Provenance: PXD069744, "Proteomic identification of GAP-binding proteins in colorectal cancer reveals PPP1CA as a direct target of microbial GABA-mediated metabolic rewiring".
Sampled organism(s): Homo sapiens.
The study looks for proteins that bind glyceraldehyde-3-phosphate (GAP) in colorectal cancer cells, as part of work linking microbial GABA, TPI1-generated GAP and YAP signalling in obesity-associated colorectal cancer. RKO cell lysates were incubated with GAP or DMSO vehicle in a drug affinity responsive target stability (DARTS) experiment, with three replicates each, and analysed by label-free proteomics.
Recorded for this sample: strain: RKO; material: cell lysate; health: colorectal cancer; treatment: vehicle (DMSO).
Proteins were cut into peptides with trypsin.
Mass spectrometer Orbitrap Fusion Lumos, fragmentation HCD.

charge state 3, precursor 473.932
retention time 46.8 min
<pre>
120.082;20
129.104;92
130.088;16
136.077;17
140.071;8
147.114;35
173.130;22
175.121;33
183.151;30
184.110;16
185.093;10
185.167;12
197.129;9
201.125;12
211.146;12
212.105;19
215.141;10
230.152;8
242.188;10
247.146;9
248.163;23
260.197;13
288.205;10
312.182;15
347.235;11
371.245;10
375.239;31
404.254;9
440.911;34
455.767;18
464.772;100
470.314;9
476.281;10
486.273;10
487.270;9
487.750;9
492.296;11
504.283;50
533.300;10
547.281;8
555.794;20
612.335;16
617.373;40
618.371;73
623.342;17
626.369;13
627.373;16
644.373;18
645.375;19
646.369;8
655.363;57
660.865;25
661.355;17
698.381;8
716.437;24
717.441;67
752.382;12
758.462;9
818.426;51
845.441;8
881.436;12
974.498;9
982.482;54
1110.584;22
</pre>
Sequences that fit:
* VPLKTEEFEVTK	very strong
PTMs: none | Share of listed intensity explained: 34% | Backbone bonds with an ion: 11 of 11 | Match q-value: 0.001 | From protein: Myeloid-derived growth factor (MYDGF, Q969H8) | Position in protein: 134-145 | Protein's organism: Homo sapiens | Peptide ends: one end was not made by the enzyme | Residues whose order the peaks leave open: none
Fragment ions: 147.114 y_1, 248.163 y_2, 347.235 y_3, 476.281 y_4, 623.342 y_5, 312.182 y_5 2+, 752.382 y_6, 881.436 y_7, 982.482 y_8, 1110.584 y_9, 555.794 y_9 2+, 612.335 y_10 2+, 660.865 y_11 2+, 440.911 y_11 3+, 197.129 b_2, 129.104 y_1-H2O, 130.088 y_1-NH3, 230.152 y_2-H2O, 547.281 y_9-NH3 2+, 211.146 b_4-NH3 2+, 698.381 PLKTEE internal, 120.082 Imm-F